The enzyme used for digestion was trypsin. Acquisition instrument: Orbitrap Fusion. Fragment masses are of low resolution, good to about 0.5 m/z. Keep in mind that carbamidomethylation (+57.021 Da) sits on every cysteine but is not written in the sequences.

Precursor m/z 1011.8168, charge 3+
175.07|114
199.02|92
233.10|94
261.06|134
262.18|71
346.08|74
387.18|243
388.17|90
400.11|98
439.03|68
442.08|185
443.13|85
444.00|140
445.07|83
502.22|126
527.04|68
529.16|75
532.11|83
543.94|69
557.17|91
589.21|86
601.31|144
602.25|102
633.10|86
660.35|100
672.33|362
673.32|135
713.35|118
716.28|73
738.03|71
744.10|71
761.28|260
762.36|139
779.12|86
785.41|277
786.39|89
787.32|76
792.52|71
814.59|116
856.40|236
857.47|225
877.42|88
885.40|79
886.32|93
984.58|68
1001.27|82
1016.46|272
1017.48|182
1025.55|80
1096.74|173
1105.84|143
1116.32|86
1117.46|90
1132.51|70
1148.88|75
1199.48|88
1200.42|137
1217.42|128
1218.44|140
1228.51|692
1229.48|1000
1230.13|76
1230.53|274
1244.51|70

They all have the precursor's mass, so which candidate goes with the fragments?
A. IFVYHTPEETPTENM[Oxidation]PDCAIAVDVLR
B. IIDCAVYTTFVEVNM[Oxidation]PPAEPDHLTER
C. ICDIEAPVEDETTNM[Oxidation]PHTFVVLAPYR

Best fit: A

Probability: 0.99
Assignments: 1228.51 y11, 672.33 y6, 785.41 y7, 1016.46 y9, 761.28 b6, 387.18 y3, 856.40 y8, 1017.48 y9 isotope, 601.31 y5, 762.36 b6 isotope, 673.32 y6 isotope, 261.06 b2, 1217.42 b10 or b21++, 502.22 y4, 175.07 y1, 660.35 b5, 233.10 a2, 388.17 y3 isotope, 786.39 y7 isotope, 1199.48 b10-H2O